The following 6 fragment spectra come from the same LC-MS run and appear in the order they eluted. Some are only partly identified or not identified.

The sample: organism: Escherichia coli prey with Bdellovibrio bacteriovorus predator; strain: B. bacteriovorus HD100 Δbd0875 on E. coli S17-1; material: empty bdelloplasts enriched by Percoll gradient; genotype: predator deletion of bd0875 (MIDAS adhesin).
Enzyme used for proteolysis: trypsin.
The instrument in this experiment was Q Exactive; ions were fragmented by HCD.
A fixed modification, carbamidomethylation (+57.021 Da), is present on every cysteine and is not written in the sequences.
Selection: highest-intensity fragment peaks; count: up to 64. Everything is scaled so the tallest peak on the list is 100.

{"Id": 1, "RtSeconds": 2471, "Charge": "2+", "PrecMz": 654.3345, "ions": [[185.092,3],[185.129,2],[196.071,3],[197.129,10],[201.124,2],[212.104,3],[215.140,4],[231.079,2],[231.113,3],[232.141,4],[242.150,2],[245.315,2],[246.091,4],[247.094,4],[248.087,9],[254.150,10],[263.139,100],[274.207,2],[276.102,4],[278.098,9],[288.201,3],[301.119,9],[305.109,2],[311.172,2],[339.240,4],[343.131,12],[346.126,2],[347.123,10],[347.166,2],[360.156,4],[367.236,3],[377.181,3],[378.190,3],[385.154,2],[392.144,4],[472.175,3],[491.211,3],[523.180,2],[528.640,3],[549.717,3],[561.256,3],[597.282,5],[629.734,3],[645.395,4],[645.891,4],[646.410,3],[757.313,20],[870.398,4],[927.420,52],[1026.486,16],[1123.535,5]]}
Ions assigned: y5 at 597.282 | y6 +C at 757.313 | y7 +L at 870.398 | y8 +G at 927.420 | y9 +V at 1026.486 | y10 +P at 1123.535 | b2 +LA at 185.129 | int(PVG) at 254.150 | int(PVGL) at 367.236
Leading candidate: LAPVGLCGMYAR [0.99]
Monoisotopic mass: 1306.6526 Da
Matched intensity: 31%
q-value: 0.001
Observed mass: 1306.654 Da
Cleavage: one end was not made by the enzyme

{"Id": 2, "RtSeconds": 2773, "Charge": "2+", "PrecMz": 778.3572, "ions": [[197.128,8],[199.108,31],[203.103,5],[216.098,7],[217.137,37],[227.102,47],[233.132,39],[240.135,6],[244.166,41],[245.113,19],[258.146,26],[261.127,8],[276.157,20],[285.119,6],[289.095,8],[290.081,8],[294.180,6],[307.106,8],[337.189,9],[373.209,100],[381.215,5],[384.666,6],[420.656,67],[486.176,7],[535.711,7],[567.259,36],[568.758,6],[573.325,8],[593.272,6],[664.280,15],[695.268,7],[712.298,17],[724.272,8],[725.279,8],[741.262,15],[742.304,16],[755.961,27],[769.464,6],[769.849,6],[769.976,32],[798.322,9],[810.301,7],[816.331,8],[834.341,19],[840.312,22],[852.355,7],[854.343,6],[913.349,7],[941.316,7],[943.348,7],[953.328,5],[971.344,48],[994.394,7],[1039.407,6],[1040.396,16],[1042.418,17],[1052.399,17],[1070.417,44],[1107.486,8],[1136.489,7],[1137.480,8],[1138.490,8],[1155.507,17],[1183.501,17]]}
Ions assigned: y2 +EK at 276.157 | y3 +P at 373.209 | b3 +SGA at 216.098 | b8 at 725.279 | b9 +D at 840.312 | b10 +M at 971.344 | b11 +V at 1070.417 | b12 +I at 1183.501 | y2-18 at 258.146 | y10-18 at 1136.489 | y10-17 at 1137.480 | y10-18^2 at 568.758 | b4-18 at 285.119 | b10-18 at 953.328 | b11-18 at 1052.399 | a11 at 1042.418 | a12 at 1155.507 | prec-17^2 at 769.849 | y10-17 13C at 1138.490
Leading candidate: SGASVGIDDMVIPEK and a potassium ion in place of a proton (+37.956 Da), position not fixed by the fragments [0.90]
Observed mass: 1554.700 Da

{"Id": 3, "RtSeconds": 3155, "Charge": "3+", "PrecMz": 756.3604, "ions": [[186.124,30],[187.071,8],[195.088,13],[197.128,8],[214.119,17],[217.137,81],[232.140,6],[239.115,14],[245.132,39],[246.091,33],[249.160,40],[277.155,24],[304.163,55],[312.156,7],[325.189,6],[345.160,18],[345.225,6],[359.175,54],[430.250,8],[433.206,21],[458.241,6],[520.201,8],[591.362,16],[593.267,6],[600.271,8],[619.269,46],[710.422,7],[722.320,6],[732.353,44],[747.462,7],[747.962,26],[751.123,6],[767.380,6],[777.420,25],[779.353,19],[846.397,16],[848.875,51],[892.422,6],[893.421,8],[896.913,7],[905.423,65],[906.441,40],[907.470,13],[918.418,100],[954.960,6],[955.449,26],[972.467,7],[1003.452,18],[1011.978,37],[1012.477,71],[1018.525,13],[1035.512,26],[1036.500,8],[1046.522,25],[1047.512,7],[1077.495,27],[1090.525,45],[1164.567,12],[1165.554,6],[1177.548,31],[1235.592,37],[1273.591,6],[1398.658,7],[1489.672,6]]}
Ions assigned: y2 +ER at 304.163 | y3 +E at 433.206 | y5 +GE at 619.269 | y6 +I at 732.353 | y8 +GE at 918.418 | y9 +K at 1046.522 | y10 +M at 1177.548 | y15^2 at 848.875 | y16^2 +L at 905.423 | y17^2 +V at 954.960 | y18^2 +N at 1011.978 | y19^2 +M at 1077.495 | b2 +IM at 245.132 | b3 +N at 359.175 | b4 +V at 458.241 | b10 at 1090.525 | y16-17^2 at 896.913 | y18-17^2 at 1003.452 | a2 at 217.137 | a4 at 430.250 | int(KG) at 186.124 | int(GE) at 187.071 | int(PV) at 197.128 | int(NV) at 214.119 | int(MN) at 246.091 | int(PVD) at 312.156 | int(MNV) at 345.160 | y18^2 13C at 1012.477
Leading candidate: IMNVLGEPVDMKGEIGEEER with a sodium ion in place of a proton (+21.982 Da) (unlocalised) [0.90]
Observed mass: 2266.059 Da

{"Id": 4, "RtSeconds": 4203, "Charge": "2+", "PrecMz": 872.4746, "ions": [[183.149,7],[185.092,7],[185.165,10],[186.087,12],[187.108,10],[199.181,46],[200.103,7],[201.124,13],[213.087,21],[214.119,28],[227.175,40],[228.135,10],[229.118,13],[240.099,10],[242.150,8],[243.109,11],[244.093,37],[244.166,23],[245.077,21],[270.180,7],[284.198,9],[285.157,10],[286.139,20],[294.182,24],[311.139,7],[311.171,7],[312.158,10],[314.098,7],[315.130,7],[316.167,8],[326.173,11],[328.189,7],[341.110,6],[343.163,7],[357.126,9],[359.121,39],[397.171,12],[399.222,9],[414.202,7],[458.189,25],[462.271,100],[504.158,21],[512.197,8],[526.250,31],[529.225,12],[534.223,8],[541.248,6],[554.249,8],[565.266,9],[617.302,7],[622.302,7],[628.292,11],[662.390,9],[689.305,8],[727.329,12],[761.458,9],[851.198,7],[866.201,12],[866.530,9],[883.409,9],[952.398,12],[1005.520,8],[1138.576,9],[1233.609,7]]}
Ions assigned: y4 at 462.271 | y6 +TV at 662.390 | b2 +LN at 228.135 | b3 +D at 343.163 | b4 +D at 458.189
Leading candidate: LNDDKPVIWTVSVTR at M+1 [0.30]
Observed mass: 1742.935 Da (M+1 peak)

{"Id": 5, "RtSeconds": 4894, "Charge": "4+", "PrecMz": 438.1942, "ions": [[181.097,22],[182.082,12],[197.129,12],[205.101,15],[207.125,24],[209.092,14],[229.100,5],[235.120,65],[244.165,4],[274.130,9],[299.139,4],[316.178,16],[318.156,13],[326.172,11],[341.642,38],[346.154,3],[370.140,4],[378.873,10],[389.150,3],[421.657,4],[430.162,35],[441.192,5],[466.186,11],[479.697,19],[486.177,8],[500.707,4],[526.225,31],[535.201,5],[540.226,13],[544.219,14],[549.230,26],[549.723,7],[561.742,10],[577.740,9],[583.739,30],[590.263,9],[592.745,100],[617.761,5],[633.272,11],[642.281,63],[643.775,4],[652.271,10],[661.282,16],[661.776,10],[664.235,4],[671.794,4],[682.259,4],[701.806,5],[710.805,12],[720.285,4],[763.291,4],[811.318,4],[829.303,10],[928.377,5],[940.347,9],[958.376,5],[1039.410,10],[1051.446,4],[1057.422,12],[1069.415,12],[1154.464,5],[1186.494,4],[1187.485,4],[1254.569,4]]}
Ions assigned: y6 at 811.318 | y7 +F at 958.376 | y9 +VE at 1186.494 | y11^2 +HP at 710.805 | y8-18 at 1069.415 | y11-18^2 at 701.806 | a2 at 205.101
Leading candidate: MTPHPVEFELYYSV with a calcium ion in place of two protons (+37.947 Da) (unlocalised) [0.35]
Observed mass: 1748.748 Da

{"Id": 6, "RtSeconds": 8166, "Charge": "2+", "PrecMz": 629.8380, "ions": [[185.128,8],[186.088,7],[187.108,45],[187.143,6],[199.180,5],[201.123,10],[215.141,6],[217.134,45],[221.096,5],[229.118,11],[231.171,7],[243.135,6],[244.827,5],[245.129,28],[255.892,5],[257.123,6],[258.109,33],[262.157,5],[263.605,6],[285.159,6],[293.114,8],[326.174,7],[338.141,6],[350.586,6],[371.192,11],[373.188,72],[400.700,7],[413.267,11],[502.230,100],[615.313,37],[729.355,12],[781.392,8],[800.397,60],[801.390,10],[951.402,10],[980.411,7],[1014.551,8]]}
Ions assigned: y2 +VL at 231.171 | y9 at 1014.551 | b2 +(+26.02)-AF at 245.129 | b3 +Q at 373.188 | b4 +E at 502.230 | b5 +L at 615.313 | b6 +N at 729.355 | b7 +A at 800.397 | a2 at 217.134 | int(AI) at 185.128 | int(NA) at 186.088 | int(ID-28) at 201.123 | int(EL-28) at 215.141 | int(ID) at 229.118 | int(EL) at 243.135 | int(QE) at 258.109 | int(QEL) at 371.192
Leading candidate: (+26.02)-AFQELNAIDVL [0.90]
Monoisotopic mass: 1257.6605 Da
Matched intensity: 73%
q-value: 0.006
Observed mass: 1257.661 Da